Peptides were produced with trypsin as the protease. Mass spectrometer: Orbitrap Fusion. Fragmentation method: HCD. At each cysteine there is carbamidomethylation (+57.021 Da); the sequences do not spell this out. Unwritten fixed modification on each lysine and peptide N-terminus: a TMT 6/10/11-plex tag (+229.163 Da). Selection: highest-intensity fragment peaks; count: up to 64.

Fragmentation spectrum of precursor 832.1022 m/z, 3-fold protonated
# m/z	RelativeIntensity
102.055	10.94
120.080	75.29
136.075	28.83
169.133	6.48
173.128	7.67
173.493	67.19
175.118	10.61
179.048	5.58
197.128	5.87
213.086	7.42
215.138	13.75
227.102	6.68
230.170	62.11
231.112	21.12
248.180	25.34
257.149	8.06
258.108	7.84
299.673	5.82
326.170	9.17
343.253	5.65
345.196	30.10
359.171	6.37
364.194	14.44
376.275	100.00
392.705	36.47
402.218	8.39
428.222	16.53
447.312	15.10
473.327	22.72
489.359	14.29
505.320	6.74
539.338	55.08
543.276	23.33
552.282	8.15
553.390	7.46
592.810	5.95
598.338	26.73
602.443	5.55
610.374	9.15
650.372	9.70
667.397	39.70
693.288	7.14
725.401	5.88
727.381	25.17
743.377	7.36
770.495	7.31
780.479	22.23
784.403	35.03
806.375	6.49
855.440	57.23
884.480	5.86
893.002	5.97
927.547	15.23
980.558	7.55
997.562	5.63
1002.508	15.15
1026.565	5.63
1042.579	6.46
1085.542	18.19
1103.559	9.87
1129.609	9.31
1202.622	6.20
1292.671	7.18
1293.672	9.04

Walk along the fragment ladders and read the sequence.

The 3+ precursor ion, m/z 832.1022, has neutral mass 2493.285 Da.

The y series is read from the C-terminus and starts from water plus a proton (19.018):
y1 376.275: +357.257 = K(+229.16)
y2 539.338: +163.063 = Y
y3 667.397: +128.059 = Q
y4 780.479: +113.082 = L/I
y5 927.547: +147.068 = F
y6 1042.579: +115.032 = D
y7 1129.609: +87.030 = S
y8 1292.671: +163.062 = Y
Intact peptide (MH+) less the final y ion: 1201.62 = unidentified residues

Beginning at a proton (1.007), read the b ions from the N-terminus:
b1 345.196: +344.189 = tentatively D, after taking off the terminal +229.16
b2 402.218: +57.022 = G
b4 598.338: +196.120 = a gap consistent with P + V
b5 727.381: +129.043 = E
b6 784.403: +57.022 = G
b7 855.440: +71.037 = A
b8 1002.508: +147.068 = F
b9 1103.559: +101.051 = T
b10 1202.622: +99.063 = V

What the steps support is [344.189 Da]G[196.120 Da]EGAFTVYSDFLQYK; they leave the rest open. Leu and Ile weigh the same, so both are written L.

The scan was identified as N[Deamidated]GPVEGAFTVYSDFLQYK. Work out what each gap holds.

Gap 344.189 -> [TMT6plex]-N[Deamidated] (344.190)
Gap 196.120 -> PV (196.121)
Total: 2493.283 Da calculated, 2493.285 Da from the precursor.

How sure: confident, 99%
Fragment assignments: 376.28 [y1 +K], 539.34 [y2 +Y], 667.40 [y3 +Q], 780.48 [y4 +L], 927.55 [y5 +F], 1042.58 [y6 +D], 1129.61 [y7 +S], 1292.67 [y8 +Y], 345.20 [b1 +N[Deamidated]], 402.22 [b2 +G], 598.34 [b4 +PV], 727.38 [b5 +E], 784.40 [b6 +G], 855.44 [b7 +A], 1002.51 [b8 +F], 1103.56 [b9 +T], 1202.62 [b10 +V], 650.37 [y3-NH3], 1085.54 [b9-H2O], 169.13 [PV-CO internal], 197.13 [PV internal], 258.11 [EGA internal], 326.17 [PVE internal], 552.28 [FLQY internal], 102.06 [imm. E], 120.08 [imm. F], 136.08 [imm. Y], 230.17 [intact tag], 1293.67 [y8 iso1]